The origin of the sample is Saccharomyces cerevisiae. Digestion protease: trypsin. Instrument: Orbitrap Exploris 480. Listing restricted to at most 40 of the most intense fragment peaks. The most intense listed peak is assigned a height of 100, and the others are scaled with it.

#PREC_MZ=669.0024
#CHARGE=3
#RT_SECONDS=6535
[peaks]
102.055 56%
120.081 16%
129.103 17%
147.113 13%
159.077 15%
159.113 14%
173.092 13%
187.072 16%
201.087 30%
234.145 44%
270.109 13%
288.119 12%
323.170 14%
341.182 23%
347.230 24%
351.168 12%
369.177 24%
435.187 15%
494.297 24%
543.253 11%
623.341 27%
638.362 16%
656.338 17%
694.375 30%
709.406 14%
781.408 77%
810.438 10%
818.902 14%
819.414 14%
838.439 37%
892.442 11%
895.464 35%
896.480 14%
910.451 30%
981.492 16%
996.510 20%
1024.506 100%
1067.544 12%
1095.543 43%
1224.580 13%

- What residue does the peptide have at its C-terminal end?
  Lysine, i.e. K.

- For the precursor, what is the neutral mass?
  The m/z less the proton mass (1.00728), all multiplied by 3, is 2003.985 Da.

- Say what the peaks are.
  102.055: Imm-E, 120.081: Imm-F, 129.103: y1-H2O, 147.113: y1, 159.077: int AS, 173.092: int AE-CO, 187.072: int EG, 201.087: int AE, 234.145: y2, 270.109: b3, 288.119: int AES, 341.182: a4, 347.230: y3, 351.168: b4-H2O, 369.177: b4, 435.187: int SAEF, 494.297: y4, 623.341: y5, 638.362: b6, 694.375: y6, 709.406: b7, 781.408: y7, 818.902: y15^2+, 838.439: b8, 892.442: y8-H2O, 895.464: b9, 910.451: y8, 981.492: y9, 996.510: a10, 1024.506: b10, 1067.544: a11, 1095.543: b11, 1224.580: b12

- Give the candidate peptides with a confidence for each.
  - (pyro)-QASVIRAEGEAESAEFISK - almost certain

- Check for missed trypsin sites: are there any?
  The missed-cleavage count is 1, with no cut after R6.

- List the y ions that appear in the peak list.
  y1, y2, y3, y4, y5, y6, y7, y8, y9 and y15.